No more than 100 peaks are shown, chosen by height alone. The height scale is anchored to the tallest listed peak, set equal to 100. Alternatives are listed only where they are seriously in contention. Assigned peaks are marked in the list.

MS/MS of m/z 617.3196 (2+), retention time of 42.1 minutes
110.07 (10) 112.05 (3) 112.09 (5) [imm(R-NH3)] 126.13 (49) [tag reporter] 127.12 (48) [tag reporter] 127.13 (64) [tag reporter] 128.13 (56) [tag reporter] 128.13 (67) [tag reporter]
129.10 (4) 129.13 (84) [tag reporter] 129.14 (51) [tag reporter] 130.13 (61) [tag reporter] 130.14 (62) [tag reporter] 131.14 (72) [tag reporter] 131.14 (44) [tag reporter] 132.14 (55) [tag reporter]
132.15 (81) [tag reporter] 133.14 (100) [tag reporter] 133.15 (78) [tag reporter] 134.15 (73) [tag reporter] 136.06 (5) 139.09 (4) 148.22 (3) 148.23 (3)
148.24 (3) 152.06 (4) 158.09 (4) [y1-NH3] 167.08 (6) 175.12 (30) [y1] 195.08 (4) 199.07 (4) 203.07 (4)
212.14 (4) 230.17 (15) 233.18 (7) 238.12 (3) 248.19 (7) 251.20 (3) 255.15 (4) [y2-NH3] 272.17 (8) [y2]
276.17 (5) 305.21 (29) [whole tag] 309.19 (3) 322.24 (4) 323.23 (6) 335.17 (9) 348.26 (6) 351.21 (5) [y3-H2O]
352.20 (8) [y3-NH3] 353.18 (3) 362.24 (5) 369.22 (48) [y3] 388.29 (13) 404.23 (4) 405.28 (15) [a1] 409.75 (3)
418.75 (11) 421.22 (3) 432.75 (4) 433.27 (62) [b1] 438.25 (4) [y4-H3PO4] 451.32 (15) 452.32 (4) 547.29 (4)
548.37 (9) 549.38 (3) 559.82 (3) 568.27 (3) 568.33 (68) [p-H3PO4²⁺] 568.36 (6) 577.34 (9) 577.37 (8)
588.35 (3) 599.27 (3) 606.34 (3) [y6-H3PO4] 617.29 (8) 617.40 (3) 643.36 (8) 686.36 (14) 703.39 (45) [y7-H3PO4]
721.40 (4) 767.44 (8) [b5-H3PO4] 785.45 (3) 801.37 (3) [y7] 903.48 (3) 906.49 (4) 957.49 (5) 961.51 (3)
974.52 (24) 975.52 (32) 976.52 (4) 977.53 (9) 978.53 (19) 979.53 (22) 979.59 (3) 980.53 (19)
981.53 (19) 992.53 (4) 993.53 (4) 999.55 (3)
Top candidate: (tmtpro)-QPPAS(ph)PPR (99%)
Modifications: a TMTpro tag on the N-terminus and phosphorylation on S5
Elemental formula: C45[13C]7H86N13[15N]2O17P
Calculated monoisotopic mass: 1232.6239 Da
Mass error: +0.6 ppm
Intensity explained: 75%
Cleavages seen: 4 of 7
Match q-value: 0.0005
Protein: Proline-rich protein 14 (PRR14, Q9BWN1)
Residues: 89-96
Protein's organism: Homo sapiens
Measured neutral mass: 1232.625 Da
Order not fixed by the main ion series: P2-S5

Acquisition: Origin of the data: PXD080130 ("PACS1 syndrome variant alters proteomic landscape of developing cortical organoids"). Species: Homo sapiens. The sample: material: cortical organoids. Digestion was done with trypsin. Fragmentation was carried out by HCD, with Orbitrap Fusion Lumos as the instrument.